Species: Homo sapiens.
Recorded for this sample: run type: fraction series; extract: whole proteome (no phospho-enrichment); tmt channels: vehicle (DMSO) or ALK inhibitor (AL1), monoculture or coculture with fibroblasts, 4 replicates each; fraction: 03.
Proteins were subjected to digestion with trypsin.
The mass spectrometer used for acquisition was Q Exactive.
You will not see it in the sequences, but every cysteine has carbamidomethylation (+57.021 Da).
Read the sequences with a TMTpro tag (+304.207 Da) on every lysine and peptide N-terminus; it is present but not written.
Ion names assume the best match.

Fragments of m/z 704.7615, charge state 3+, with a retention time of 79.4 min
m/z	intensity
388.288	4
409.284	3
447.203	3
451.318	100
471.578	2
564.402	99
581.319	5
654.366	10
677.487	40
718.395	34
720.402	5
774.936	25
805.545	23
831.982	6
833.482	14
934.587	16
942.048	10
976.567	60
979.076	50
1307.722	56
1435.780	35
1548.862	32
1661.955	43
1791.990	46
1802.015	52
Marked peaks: y1 +K = 451.318, y2 +L = 564.402, y3 +L = 677.487, y4 +Q = 805.545, y5 +E = 934.587, b2 +FE = 581.319, b9 = 1307.722, b9++ = 654.366, b10 +Q = 1435.780, b10++ = 718.395, b11 +L = 1548.862, b11++ = 774.936, b12 +L = 1661.955, b3-NH3 = 720.402, b4-NH3 = 833.482
Best hit: FERLVASAEQLLK
P(correct): 99%
Mods: only the fixed ones
Molecular formula: C84[13C]14H164N20[15N]4O26
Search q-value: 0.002
Organism: Homo sapiens
Neutral mass: 2111.263 Da